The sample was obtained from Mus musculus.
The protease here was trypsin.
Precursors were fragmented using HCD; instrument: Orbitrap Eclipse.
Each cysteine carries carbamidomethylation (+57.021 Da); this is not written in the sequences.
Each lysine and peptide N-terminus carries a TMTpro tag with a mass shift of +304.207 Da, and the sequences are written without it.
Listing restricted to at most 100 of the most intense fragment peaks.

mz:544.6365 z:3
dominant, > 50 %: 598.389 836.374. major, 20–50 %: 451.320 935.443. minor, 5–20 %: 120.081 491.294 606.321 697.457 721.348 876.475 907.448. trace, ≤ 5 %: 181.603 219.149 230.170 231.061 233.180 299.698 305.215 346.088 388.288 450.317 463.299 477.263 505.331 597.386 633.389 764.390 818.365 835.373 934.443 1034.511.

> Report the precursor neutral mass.
Multiplying (m/z − 1.00728) by 3 gives a neutral mass of 1630.888 Da.

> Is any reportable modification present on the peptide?
No modification to report.

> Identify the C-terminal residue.
Lysine (K).

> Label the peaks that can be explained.
mz,ion
451.32,y1 +K
598.39,y2 +F
299.70,y2++
697.46,y3 +V
491.29,b1 +W
606.32,b2 +D
721.35,b3 +D
836.37,b4 +D
935.44,b5 +V
1034.51,b6 +V
818.37,b4-H2O
463.30,a1
907.45,a5
231.06,int. DD
346.09,int. DDD
120.08,F immonium
305.22,tag ion

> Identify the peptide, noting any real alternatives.
1. WDDDVVFK - high, 99%

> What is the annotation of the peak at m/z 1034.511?
The peak at m/z 1034.511 belongs to b6, i.e. the first 6 residues (WDDDVV), charge 1+.

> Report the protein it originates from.
Spliceosome-associated protein CWC15 homolog (Cwc15, Q9JHS9), residues 188 to 195.

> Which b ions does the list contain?
b1, b2, b3, b4, b5 and b6.